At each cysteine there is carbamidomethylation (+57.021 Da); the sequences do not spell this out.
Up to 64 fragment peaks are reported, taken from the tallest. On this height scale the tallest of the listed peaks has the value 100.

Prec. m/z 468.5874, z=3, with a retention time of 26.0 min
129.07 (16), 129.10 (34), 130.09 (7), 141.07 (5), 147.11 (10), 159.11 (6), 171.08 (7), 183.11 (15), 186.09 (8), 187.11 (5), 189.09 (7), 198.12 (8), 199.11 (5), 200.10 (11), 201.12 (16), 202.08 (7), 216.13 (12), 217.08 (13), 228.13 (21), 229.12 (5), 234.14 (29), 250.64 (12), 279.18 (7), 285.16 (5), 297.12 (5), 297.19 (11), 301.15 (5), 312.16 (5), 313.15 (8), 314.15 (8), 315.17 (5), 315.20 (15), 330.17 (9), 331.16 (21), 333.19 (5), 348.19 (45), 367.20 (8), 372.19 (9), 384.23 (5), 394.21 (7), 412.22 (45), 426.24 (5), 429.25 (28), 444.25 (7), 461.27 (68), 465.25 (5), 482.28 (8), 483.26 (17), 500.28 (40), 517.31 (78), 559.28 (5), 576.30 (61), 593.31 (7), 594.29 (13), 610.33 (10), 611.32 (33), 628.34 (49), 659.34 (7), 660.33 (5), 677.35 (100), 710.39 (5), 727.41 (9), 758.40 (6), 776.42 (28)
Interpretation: KSVNAQVTDINSK
Conf.: very strong
Formula: C58H102N18O22
Theoretical neutral mass: 1402.7416 Da
Intensity explained: 82%
Marked peaks:
ion	m/z
y6	677.35
y4	461.27
y5	576.30
b6	628.34
b4-NH3	412.22
y3	348.19
b5	500.28
y1-H2O	129.10
b6-NH3	611.32
y2	234.14
b4	429.25
y7	776.42
y3-NH3	331.16
int. QV	228.13
b5-NH3	483.26
int. VT	201.12
int. VT-H2O	183.11
b3	315.20
int. TD	217.08
b2	216.13
b5^2+	250.64
b3-H2O	297.19
int. AQ	200.10
y1	147.11
b6-H2O	610.33
b7	727.41
y3-H2O	330.17
int. SVNA	372.19
int. NAQ	314.15
int. NA	186.09
b5-H2O	482.28
b2-H2O	198.12
y6-H2O	659.34
y1-NH3	130.09
int. TD-CO	189.09
int. NS	202.08
y7-H2O	758.40
int. SV-CO	159.11
int. SVN	301.15
b7-NH3	710.39
int. SV	187.11
int. INS	315.17
int. DI	229.12
y5-NH3	559.28
int. VNA	285.16
b2-NH3	199.11

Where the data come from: Source organism: Homo sapiens. The technique used to fragment the peptides was HCD.